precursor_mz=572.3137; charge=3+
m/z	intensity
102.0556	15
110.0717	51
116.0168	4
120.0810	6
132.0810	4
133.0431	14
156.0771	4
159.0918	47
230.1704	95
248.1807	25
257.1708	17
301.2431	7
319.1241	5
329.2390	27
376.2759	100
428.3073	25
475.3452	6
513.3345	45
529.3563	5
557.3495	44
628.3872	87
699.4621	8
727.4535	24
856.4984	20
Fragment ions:
mz,ion
102.0556,imm. E
110.0717,imm. H
133.0431,imm. C(cam)
159.0918,imm. W
230.1704,whole tag
257.1708,y(2)++
301.2431,a(1)
329.2390,b(1)
376.2759,y(1)
428.3073,b(2)
513.3345,y(2)
529.3563,a(3)
557.3495,b(3)
628.3872,b(4)
699.4621,a(5)
727.4535,b(5)
856.4984,b(6)
Best hit: (tmt)-VVEAVEC(cam)WHK(tmt) [secure]
Modifications: a TMT 6/10/11-plex tag on the N-terminus, carbamidomethylation on C7 and a TMT 6/10/11-plex tag on K10; Monoisotopic mass: 1713.9278 Da; Matched intensity: 92%; Protein's organism: Danio rerio

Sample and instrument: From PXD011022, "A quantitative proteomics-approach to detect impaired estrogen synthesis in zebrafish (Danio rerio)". The analysed material came from Danio rerio. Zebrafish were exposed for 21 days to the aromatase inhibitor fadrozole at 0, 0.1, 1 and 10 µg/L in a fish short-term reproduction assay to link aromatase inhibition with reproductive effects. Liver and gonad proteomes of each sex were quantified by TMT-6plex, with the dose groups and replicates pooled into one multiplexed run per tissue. Conditions of this sample: material: liver; time: 21 days exposure. Enzyme used for proteolysis: trypsin. Instrument of acquisition: Q Exactive.